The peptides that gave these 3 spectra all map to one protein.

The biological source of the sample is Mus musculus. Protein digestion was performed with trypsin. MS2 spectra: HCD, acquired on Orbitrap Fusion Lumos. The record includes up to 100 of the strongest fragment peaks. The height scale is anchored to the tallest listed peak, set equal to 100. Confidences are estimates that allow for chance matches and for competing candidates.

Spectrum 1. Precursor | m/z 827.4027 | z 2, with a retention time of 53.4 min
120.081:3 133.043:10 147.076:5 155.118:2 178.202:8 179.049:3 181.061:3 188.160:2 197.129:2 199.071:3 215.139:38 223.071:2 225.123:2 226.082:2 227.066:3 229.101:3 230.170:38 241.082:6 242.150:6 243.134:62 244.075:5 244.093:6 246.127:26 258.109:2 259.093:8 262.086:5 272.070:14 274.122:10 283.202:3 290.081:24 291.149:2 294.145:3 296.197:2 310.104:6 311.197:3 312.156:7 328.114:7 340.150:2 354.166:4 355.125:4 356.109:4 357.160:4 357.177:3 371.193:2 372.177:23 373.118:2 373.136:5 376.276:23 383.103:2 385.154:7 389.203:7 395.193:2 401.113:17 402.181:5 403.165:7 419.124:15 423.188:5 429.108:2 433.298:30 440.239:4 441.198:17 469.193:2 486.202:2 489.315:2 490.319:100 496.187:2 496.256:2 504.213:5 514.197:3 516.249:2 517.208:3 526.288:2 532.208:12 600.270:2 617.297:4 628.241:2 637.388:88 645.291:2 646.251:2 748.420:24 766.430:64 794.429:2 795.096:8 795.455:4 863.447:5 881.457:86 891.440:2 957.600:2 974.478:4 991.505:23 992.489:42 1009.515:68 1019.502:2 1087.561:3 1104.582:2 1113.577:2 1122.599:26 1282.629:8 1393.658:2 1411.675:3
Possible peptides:
  LEEC[+57.0215]IQDEFGGK[+229.1629]	0.99
Explained peaks: 120.08 (immonium F), 133.04 (immonium C(cam)), 215.14 (a2), 225.12 (b2-H2O), 230.17 (whole tag), 241.08 (int(EE-H2O)), 242.15 (int(IQ)), 243.13 (b2), 244.09 (int(QD)), 246.13 (int(C[+57.0215]I-CO)), 259.09 (int(EE)), 262.09 (int(EC[+57.0215]-CO)), 272.07 (int(EC[+57.0215]-H2O)), 274.12 (int(C[+57.0215]I)), 290.08 (int(EC[+57.0215])), 354.17 (b3-H2O), 355.13 (int(QDE-H2O)), 357.18 (int(IQD)), 372.18 (b3), 373.14 (int(QDE)), 376.28 (y1), 385.15 (int(EC[+57.0215]I-H2O)), 401.11 (int(EEC[+57.0215]-H2O)), 402.18 (int(C[+57.0215]IQ)), 403.17 (int(EC[+57.0215]I)), 419.12 (int(EEC[+57.0215])), 433.30 (y2), 490.32 (y3), 496.26 (y7-H2O++), 504.21 (a4), 514.20 (b4-H2O), 517.21 (int(C[+57.0215]IQD)), 532.21 (b4), 617.30 (a5), 637.39 (y4), 645.29 (b5), 748.42 (y5-H2O), 766.43 (y5), 863.45 (y6-H2O), 881.46 (y6), 991.51 (y7-H2O), 992.49 (y7-NH3), 1009.52 (y7), 1104.58 (y8-H2O), 1122.60 (y8), 1282.63 (y9), 1393.66 (y10-H2O), 1411.68 (y10)

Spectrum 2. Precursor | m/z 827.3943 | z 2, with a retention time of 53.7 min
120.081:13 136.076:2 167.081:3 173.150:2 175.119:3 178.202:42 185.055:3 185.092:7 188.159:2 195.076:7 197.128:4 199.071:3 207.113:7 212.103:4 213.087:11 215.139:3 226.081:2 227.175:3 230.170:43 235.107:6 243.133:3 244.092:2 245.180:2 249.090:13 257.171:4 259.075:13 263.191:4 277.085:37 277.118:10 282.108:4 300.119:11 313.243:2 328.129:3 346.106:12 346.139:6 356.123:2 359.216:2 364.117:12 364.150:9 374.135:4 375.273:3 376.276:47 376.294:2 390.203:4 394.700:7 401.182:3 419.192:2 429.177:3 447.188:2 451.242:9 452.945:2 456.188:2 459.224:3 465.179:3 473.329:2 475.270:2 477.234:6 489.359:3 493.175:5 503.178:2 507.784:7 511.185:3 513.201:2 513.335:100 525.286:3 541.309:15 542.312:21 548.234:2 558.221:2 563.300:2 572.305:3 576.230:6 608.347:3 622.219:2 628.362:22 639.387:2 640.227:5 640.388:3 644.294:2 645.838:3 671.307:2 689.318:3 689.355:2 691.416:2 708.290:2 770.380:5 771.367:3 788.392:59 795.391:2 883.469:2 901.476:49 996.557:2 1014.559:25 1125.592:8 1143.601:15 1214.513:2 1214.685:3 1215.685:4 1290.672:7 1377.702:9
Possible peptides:
  M[+15.9949]ESFELLC[+57.0215]DHK[+229.1629]	0.99
Explained peaks: 120.08 (immonium F), 207.11 (int(SF-CO)), 213.09 (b2-CH4SO), 215.14 (int(EL-CO)), 227.18 (int(LL)), 230.17 (whole tag), 235.11 (int(SF)), 243.13 (int(EL)), 249.09 (a2), 259.08 (b2-H2O), 277.09 (b2), 277.12 (int(FE)), 300.12 (b3-CH4SO), 346.11 (b3-H2O), 346.14 (int(ESF-H2O)), 364.12 (b3), 364.15 (int(ESF)), 376.28 (y1), 390.20 (int(FEL)), 447.19 (b4-CH4SO), 451.24 (y5++), 477.23 (int(SFEL)), 493.18 (b4-H2O), 507.78 (y6++), 511.19 (b4), 513.34 (y2), 563.30 (y7-H2O++), 572.31 (y7++), 576.23 (b5-CH4SO), 622.22 (b5-H2O), 628.36 (y3), 640.23 (b5), 645.84 (y8++), 689.32 (b6-CH4SO), 689.36 (y9++), 770.38 (y4-H2O), 771.37 (y4-NH3), 788.39 (y4), 795.39 (precursor-CH4SO++), 883.47 (y5-H2O), 901.48 (y5), 996.56 (y6-H2O), 1014.56 (y6), 1125.59 (y7-H2O), 1143.60 (y7), 1214.51 (b10-CH4SO), 1290.67 (y8), 1377.70 (y9)

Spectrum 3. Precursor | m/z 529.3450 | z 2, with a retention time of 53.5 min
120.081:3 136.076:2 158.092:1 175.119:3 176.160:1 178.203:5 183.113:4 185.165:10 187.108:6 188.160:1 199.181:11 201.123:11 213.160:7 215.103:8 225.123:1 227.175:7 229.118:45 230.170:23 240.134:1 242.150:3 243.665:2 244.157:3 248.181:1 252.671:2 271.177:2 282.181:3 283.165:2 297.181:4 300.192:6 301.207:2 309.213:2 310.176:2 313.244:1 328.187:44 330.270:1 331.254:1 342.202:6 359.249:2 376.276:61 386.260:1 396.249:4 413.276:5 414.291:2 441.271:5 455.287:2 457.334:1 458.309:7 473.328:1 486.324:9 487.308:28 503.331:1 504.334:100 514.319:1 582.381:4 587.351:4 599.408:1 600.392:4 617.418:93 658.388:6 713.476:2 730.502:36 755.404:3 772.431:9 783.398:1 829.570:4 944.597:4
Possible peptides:
  LDVLLQK[+229.1629]	0.99
Explained peaks: 185.17 (int(VL-CO)), 187.11 (int(DV-CO)), 199.18 (int(LL-CO)), 201.12 (a2), 213.16 (int(VL)), 215.10 (int(DV)), 227.18 (int(LL)), 229.12 (b2), 230.17 (whole tag), 242.15 (int(LQ)), 300.19 (a3), 310.18 (b3-H2O), 328.19 (b3), 359.25 (y1-NH3), 376.28 (y1), 413.28 (a4), 441.27 (b4), 486.32 (y2-H2O), 487.31 (y2-NH3), 504.33 (y2), 599.41 (y3-H2O), 600.39 (y3-NH3), 617.42 (y3), 713.48 (y4-NH3), 730.50 (y4), 829.57 (y5), 944.60 (y6)

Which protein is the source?
Regulator of microtubule dynamics protein 2 (Rmdn2, Q8BSE0).

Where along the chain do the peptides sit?
LEECIQDEFGGK (103-114), LDVLLQK (179-185), MESFELLCDHK (197-207).

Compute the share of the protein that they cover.
Coverage = 30/410 residues = 7%.